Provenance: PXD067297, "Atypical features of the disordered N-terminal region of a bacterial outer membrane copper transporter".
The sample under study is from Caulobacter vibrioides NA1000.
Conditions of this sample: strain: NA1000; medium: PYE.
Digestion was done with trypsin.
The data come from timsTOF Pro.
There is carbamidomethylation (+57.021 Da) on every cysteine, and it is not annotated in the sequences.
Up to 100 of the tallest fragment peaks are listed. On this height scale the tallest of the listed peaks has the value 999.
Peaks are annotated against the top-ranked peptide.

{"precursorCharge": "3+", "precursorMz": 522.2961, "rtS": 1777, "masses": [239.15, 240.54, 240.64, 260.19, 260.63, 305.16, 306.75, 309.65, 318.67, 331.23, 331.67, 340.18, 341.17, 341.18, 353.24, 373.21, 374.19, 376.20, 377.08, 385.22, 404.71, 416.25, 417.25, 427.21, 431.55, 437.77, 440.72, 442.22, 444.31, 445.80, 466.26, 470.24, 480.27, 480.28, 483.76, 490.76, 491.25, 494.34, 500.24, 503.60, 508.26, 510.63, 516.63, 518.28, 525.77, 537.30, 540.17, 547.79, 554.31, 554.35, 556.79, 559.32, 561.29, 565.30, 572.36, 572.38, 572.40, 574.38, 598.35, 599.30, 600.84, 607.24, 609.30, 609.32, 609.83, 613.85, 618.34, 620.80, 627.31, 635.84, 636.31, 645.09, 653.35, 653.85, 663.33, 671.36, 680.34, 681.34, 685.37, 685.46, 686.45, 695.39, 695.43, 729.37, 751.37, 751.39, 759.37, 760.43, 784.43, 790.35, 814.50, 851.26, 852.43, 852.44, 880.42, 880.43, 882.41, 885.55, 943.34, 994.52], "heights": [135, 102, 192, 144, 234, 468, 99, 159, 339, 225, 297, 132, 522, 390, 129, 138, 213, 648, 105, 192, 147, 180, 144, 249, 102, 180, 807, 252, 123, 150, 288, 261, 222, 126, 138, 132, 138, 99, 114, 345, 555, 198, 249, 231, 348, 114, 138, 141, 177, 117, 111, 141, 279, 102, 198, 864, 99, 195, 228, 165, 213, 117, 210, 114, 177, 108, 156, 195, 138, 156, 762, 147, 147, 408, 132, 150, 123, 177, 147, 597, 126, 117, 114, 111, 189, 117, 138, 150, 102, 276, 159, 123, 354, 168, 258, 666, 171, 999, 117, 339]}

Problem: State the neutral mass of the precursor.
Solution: 1563.866 Da; that is (m/z − 1.00728) times 3.

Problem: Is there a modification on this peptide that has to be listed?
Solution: No, none to report.

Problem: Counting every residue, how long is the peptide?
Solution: Number of residues: 15.

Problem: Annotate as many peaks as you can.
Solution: {"331.23": "y3+", "444.31": "y4+", "572.38": "y6+", "685.46": "y7+", "814.50": "y8+", "885.55": "y9+", "508.26": "b4+", "609.30": "b5+", "305.16": "b5++", "680.34": "b6+", "751.39": "b7+", "376.20": "b7++", "880.42": "b8+", "440.72": "b8++", "525.77": "b10++", "561.29": "b11++", "653.35": "b13++", "239.15": "b2-NH3+", "331.67": "b6-H2O++", "609.32": "b12-NH3++", "480.27": "a4+", "852.43": "a8+", "516.63": "parent-NH3+++"}

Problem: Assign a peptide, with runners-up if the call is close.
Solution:
1. VRDHTAAELGALALK - very strong